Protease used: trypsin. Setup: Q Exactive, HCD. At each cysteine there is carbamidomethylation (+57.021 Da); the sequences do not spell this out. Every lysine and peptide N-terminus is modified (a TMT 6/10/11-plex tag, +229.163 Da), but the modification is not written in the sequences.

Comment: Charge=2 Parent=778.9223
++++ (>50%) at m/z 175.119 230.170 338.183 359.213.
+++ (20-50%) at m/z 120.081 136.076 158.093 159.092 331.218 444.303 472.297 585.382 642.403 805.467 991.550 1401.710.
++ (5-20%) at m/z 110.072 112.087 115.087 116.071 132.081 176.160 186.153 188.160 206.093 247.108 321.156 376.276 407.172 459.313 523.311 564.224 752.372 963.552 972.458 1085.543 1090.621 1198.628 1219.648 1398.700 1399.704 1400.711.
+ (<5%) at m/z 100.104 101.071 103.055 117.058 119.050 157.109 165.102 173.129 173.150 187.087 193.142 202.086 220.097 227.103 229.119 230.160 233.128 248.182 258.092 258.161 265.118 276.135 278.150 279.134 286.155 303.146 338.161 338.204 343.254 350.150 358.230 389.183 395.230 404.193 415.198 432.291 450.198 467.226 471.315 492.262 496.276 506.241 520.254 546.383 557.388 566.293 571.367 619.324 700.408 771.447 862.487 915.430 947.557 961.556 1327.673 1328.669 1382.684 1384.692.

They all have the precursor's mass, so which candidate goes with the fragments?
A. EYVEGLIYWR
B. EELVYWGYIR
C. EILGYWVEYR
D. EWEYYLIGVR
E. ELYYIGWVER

EILGYWVEYR, labeled C.

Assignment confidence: 0.99
Ions assigned: y(1) = 175.119, y(2) = 338.183, y(3) = 467.226, y(4) = 566.293, y(5) = 752.372, y(6) = 915.430, y(7) = 972.458, y(8) = 1085.543, y(9) = 1198.628, b(1) = 359.213, b(2) = 472.297, b(3) = 585.382, b(4) = 642.403, b(5) = 805.467, b(6) = 991.550, b(7) = 1090.621, b(8) = 1219.648, y(1)-18 = 157.109, y(1)-17 = 158.093, y(2)-17 = 321.156, y(3)-17 = 450.198, a(1) = 331.218, a(2) = 444.303, a(3) = 557.388, a(6) = 963.552, int. VE = 229.119, int. WV-28 = 258.161, int. WV = 286.155, int. YW = 350.150, int. GYW = 407.172, int. WVE = 415.198, int. GYWV = 506.241, int. LGYW = 520.254, immonium R-17 = 112.087, immonium Y = 136.076, immonium W = 159.092, whole tag = 230.170